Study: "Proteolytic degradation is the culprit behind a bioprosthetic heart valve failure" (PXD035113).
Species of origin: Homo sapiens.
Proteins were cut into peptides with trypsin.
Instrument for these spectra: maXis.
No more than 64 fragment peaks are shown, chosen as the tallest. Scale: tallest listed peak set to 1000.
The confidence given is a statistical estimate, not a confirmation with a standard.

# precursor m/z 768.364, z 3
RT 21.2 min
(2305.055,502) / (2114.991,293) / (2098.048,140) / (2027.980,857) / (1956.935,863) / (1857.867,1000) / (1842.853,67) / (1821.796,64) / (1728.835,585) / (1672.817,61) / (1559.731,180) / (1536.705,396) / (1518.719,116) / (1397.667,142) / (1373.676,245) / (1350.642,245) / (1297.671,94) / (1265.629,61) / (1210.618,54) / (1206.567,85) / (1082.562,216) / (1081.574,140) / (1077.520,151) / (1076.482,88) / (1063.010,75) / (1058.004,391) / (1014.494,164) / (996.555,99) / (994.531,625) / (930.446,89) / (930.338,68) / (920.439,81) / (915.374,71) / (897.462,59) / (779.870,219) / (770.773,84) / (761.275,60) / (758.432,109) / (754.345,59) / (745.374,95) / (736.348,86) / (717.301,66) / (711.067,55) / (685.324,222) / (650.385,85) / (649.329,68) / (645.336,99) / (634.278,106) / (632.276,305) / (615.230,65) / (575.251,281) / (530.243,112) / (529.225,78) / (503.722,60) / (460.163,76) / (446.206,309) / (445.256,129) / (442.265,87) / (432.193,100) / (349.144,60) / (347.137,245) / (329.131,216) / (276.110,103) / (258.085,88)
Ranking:
1) [Carbamidomethyl]-MSAVEGIC[Carbamidomethyl]TSESPVIDHQGTK (0.65)
2) M[Carbamidomethyl]SAVEGIC[Carbamidomethyl]TSESPVIDHQGTK (0.20)
Positional isomers that this scan does not fully resolve.
Protein: Complement C5 (C5, P01031)
Residues: 859-879
Species: Homo sapiens
Ions assigned (top candidate): 329.131 (b3-H2O); 347.137 (b3); 432.193 (int GIC[Carbamidomethyl]T); 446.206 (b4); 575.251 (b5); 632.276 (b6); 649.329 (y12(2+)); 685.324 (y6); 779.870 (y14(2+)); 897.462 (y8); 920.439 (y17-H2O(2+)); 994.531 (y9); 1014.494 (y19(2+)); 1058.004 (y20(2+)); 1081.574 (y10); 1210.618 (y11); 1728.835 (y16); 1857.867 (y17); 1956.935 (y18); 2027.980 (y19); 2114.991 (y20)